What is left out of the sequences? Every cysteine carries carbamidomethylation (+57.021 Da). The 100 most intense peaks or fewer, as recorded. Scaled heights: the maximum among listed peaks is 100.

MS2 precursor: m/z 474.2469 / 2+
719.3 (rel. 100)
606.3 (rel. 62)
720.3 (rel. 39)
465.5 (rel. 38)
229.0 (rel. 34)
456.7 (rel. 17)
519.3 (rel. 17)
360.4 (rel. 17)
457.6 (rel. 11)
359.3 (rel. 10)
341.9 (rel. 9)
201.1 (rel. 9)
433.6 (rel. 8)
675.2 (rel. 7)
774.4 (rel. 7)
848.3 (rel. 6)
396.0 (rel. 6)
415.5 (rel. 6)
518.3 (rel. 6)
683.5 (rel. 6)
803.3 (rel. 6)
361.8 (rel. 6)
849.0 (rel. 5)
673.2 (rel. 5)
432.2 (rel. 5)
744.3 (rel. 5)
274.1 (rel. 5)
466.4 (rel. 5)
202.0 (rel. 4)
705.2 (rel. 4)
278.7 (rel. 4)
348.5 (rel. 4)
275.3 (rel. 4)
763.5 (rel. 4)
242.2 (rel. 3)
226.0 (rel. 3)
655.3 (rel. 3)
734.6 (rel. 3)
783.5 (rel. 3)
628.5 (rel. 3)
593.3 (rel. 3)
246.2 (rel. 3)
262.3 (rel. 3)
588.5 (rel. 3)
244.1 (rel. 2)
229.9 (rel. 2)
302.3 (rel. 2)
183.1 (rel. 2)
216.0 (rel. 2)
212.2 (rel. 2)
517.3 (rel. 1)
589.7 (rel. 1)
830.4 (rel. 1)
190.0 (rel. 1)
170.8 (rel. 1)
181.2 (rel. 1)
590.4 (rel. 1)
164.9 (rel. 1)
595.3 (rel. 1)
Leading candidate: VELSPM(ox)QK (leaning); or VELSP(ox)MQK (doubtful)
Measured neutral mass: 946.479 Da
Fragment matches (first sequence):
201.1 a2
229.0 b2
341.9 b3
360.4 y6++
465.5 precursor-H2O++
519.3 y4
606.3 y5
673.2 b6
719.3 y6
720.3 y6 isotope
830.4 y7-H2O
848.3 y7

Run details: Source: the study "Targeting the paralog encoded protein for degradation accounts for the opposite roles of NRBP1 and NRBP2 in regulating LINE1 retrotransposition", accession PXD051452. Species sampled: Homo sapiens. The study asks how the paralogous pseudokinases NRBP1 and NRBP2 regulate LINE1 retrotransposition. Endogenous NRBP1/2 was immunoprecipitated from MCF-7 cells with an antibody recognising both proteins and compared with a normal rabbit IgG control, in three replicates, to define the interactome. Sample conditions: strain: MCF-7; material: cells; extract: immunoprecipitate, in-gel trypsin digest. Proteolysis: trypsin. Fragment masses are of low resolution, good to about 0.5 m/z.